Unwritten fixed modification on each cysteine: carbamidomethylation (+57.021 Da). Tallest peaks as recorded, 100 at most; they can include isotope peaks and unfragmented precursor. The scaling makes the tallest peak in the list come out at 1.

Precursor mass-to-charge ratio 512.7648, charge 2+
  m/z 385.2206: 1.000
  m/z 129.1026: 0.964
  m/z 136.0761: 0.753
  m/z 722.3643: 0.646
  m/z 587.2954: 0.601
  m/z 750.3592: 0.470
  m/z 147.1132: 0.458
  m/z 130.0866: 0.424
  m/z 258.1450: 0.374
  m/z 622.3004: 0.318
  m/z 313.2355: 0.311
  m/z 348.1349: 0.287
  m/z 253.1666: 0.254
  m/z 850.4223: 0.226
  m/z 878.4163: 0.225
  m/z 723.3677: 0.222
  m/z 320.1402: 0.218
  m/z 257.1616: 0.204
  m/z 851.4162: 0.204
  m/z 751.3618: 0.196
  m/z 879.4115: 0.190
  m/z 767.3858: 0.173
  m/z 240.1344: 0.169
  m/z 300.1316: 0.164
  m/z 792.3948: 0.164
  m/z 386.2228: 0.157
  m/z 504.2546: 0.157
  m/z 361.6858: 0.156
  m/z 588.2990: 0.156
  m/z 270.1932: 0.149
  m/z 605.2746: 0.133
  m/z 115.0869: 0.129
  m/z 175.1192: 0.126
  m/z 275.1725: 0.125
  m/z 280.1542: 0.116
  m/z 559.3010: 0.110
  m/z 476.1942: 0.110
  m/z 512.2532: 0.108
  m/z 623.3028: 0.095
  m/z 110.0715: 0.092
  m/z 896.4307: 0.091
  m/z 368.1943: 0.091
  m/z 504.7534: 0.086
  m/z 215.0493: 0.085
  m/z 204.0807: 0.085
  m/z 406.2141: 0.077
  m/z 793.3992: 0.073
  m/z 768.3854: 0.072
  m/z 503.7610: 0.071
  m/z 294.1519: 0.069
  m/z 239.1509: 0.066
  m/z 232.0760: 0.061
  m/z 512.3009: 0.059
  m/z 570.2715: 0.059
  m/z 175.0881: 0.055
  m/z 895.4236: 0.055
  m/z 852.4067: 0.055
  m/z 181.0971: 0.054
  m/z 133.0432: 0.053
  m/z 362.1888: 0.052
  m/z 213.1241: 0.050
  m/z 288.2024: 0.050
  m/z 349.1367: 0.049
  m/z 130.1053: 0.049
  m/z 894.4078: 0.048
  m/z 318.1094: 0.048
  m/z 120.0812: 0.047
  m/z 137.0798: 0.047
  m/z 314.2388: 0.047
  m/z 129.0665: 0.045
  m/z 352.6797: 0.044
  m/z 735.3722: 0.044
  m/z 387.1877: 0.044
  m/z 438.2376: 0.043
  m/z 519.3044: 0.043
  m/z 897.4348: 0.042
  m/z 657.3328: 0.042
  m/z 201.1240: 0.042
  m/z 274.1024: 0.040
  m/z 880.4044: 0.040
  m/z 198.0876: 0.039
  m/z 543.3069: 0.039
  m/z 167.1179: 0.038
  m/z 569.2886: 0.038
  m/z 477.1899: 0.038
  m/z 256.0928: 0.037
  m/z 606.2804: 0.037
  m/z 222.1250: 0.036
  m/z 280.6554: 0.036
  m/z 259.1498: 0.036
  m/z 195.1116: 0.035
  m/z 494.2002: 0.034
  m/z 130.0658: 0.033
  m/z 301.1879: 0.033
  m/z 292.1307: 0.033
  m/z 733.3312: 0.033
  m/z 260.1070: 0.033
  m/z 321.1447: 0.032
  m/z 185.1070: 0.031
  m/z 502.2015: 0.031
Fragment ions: 385.22: b3+ | 129.10: y1-H2O+ | 136.08: imm. Y | 722.36: a5+ | 587.30: b4+ | 750.36: b5+ | 147.11: y1+ | 130.09: y1-NH3+ | 258.15: y2-NH3+ | 622.30: y4-H2O+ | 253.17: b2-NH3+ | 850.42: a6+ | 878.42: b6+ | 723.37: a5+ iso1 | 257.16: y2-H2O+ | 751.36: b5+ iso1 | 386.22: b3+ iso1 | 504.25: parent-NH3++ | 588.30: b4+ iso1 | 270.19: b2+ | 275.17: y2+ | 559.30: a4+ | 623.30: y4-H2O+ iso1 | 368.19: b3-NH3+ | 504.75: parent-NH3++ iso1 | 503.76: parent-H2O++ | 294.15: b4++ | 570.27: b4-NH3+ | 130.11: y1-H2O+ iso1 | 894.41: y6-NH3+ | 318.11: int(DW[+15.9949]) | 137.08: imm. Y iso1 | 438.24: y3+ | 569.29: b4-H2O+ | 259.15: y2-NH3+ iso1 | 292.13: int(YQ) | 733.33: b5-NH3+
Interpretation: IRDW[+15.9949]YQK (0.90)
Mods: oxidation on W4
Molecular formula: C47H69N13O13
Explained intensity: 64%
Backbone bonds with an ion: 5 of 6
Protein: Keratin, type I cytoskeletal 19 (KRT19, P08727)
Observed mass: 1023.515 Da

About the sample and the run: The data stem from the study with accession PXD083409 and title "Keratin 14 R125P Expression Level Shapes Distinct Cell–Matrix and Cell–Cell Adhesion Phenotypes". In terms of species, the sample is from Homo sapiens. enzyme=trypsin. The spectra were recorded on Q Exactive HF.